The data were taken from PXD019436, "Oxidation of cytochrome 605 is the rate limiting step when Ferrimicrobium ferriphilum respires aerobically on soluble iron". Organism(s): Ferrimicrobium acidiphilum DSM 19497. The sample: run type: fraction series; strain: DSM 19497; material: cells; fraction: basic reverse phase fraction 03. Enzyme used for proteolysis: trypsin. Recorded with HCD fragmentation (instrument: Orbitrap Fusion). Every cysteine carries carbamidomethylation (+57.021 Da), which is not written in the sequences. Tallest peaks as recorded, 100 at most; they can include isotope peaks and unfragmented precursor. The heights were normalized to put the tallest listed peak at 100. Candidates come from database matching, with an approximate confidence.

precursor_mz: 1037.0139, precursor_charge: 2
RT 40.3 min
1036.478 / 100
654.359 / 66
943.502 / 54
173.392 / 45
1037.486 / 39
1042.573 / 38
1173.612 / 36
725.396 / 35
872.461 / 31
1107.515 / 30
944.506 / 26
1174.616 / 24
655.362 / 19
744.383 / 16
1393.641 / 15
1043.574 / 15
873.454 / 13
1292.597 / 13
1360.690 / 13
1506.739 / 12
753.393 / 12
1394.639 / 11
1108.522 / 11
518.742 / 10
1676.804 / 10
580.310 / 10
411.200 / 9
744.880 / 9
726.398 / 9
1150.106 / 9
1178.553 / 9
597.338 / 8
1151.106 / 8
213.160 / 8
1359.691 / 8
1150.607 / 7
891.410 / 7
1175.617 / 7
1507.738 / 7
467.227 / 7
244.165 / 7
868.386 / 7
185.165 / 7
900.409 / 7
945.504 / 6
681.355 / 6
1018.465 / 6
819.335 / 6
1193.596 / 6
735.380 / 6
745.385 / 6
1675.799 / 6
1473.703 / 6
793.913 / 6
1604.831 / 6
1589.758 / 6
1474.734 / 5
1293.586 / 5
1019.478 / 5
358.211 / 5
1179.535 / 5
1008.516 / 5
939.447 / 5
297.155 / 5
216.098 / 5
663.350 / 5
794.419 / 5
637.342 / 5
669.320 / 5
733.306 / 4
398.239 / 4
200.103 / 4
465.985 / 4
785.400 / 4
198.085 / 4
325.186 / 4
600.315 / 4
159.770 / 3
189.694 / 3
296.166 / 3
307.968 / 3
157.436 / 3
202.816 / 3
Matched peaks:
  244.17 y2
  358.21 y3
  654.36 y6
  725.40 y7
  872.46 y8
  943.50 y9
  1042.57 y10
  1173.61 y11
  1359.69 y12
  1675.80 y15
  213.16 b2
  398.24 b4
  900.41 b8
  637.34 y6-NH3
  185.17 a2
  200.10 AQ internal
  216.10 QS internal
  297.16 PAQ internal
  411.20 PAQN internal
  655.36 y6 M+1
  726.40 y7 M+1
  944.51 y9 M+1
  945.50 y9 M+2
  1043.57 y10 M+1
  1174.62 y11 M+1
  1175.62 y11 M+2
  1676.80 y15 M+1
Possible peptides:
#1 IVGQSDNWMVAFAPAQNPK (0.99)
PTMs: none
Bond coverage: 11 of 18
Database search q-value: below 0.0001
Stretches of unproven order: I1-V2, G3-Q4, S5-N7, P14-Q16, P18-K19